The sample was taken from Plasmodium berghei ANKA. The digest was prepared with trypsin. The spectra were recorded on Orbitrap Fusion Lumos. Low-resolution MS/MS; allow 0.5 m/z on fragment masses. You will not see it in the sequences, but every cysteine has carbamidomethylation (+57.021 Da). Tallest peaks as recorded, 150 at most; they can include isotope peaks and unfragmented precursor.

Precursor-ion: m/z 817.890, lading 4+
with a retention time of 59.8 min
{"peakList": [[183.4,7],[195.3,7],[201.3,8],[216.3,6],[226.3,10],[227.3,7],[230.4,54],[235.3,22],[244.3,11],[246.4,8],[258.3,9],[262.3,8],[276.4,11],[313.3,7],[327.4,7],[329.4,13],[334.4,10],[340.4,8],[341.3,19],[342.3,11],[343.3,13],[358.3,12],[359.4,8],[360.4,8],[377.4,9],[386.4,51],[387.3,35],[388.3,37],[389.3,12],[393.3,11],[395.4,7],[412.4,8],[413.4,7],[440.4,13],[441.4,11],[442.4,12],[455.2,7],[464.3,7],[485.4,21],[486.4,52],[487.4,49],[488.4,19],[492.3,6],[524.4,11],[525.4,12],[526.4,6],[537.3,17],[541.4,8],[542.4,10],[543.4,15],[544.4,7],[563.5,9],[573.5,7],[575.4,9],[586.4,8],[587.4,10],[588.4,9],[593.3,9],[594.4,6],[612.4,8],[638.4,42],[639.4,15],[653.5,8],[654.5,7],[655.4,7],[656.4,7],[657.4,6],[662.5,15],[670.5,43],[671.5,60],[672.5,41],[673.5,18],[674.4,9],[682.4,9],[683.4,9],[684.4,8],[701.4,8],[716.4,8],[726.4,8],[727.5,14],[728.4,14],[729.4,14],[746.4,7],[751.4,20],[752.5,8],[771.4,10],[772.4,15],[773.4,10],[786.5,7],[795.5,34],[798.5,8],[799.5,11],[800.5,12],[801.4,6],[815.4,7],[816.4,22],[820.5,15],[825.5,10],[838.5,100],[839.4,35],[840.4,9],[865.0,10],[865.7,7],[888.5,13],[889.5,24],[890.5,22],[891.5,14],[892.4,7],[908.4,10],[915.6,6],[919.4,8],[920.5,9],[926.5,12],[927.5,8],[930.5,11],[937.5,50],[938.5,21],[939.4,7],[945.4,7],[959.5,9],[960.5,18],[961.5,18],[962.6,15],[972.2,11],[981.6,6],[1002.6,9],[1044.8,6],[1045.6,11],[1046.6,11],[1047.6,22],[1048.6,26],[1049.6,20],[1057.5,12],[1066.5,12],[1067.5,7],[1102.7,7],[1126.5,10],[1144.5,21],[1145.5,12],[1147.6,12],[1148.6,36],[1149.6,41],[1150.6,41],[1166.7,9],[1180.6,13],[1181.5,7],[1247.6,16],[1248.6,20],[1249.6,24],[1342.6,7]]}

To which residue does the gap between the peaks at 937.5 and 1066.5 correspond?
Taking the difference yields 129.0, in agreement with glutamate (E), residue mass 129.0.

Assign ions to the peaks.
377.4 y3, 537.3 y4, 638.4 y5, 639.4 y5 iso1, 662.5 b6, 751.4 y6, 752.5 y6 iso1, 800.5 b14^2+, 820.5 y7-H2O, 825.5 b7, 838.5 y7, 839.4 y7 iso1, 865.0 b15^2+, 920.5 y8-NH3, 926.5 b8, 927.5 b8 iso1, 930.5 b16^2+, 937.5 y8, 938.5 y8 iso1, 1048.6 y9-H2O, 1057.5 b9, 1066.5 y9, 1067.5 y9 iso1, 1144.5 b10, 1145.5 b10 iso1, 1166.7 b20^2+, 1180.6 y10, 1181.5 y10 iso1, 1342.6 b12

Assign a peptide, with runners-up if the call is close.
TQVPHVYTMSPTKEEMTQNEVSITCMVK - 99%